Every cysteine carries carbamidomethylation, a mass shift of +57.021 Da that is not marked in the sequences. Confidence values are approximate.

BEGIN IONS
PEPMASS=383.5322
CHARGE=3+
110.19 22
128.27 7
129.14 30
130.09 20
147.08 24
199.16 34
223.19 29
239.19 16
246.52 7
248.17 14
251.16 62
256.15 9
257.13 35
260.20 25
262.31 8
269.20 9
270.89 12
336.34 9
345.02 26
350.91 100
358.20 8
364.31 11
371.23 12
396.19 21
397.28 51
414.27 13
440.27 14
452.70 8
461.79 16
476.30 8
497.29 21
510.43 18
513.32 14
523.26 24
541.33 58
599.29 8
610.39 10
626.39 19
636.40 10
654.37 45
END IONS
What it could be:
  VRDS(+79.97)TLHLK 0.80
  VRDST(+79.97)LHLK 0.15
Source protein: Inositol 1,4,5-trisphosphate-gated calcium channel ITPR2 (ITPR2, Q14571) | Protein positions: 1852-1860 | Species: Homo sapiens | Observed mass: 1147.575 Da
Interpreted peaks for the leading candidate: H immonium = 110.19; y1 = 147.08; y3++ = 199.16; b2-NH3 = 239.19; y4-H2O++ = 246.52; b2 = 256.15; y2 = 260.20; p-H3PO4+++ = 350.91; b3 = 371.23; b7-H3PO4++ = 396.19; y3 = 397.28; b4-H3PO4 = 440.27; b8-H3PO4++ = 452.70; y8-H3PO4++ = 476.30; y4 = 510.43; b5-H3PO4 = 541.33; b6-H3PO4 = 654.37

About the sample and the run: The specimen is from Homo sapiens. Recorded for this sample: material: formalin-fixed paraffin-embedded brain tissue; clinical group: glioblastoma multiforme. Measurements were performed with Orbitrap Fusion Lumos as the instrument. Fragment tolerance: 0.5 m/z.